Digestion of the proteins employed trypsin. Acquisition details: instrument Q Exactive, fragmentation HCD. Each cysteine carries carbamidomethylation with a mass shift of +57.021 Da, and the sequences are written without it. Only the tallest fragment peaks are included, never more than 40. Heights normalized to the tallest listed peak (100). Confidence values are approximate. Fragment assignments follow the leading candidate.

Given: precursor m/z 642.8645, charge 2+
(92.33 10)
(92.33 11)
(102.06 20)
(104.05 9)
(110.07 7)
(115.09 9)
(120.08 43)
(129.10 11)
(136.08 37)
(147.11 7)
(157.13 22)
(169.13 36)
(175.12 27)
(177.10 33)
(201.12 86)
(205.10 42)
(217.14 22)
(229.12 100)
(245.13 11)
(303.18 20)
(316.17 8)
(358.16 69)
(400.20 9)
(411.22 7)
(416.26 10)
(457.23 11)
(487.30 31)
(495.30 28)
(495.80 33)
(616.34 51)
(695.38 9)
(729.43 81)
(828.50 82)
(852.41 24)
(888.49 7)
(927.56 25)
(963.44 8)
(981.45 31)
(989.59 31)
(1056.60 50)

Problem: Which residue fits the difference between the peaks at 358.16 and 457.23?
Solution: The match is valine (V): gap 99.07, residue mass 99.07.

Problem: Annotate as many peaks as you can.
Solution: b2 at 229.12, a2 at 201.12, y8 at 828.50, y7 at 729.43, b3 at 358.16, y6 at 616.34, y10 at 1056.60, y5 at 487.30, y1 at 175.12, y9 at 927.56, y3 at 303.18, immonium E at 102.06, b4 at 457.23, y4 at 416.26

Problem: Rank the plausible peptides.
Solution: VEEVVLEAIGAR (99%)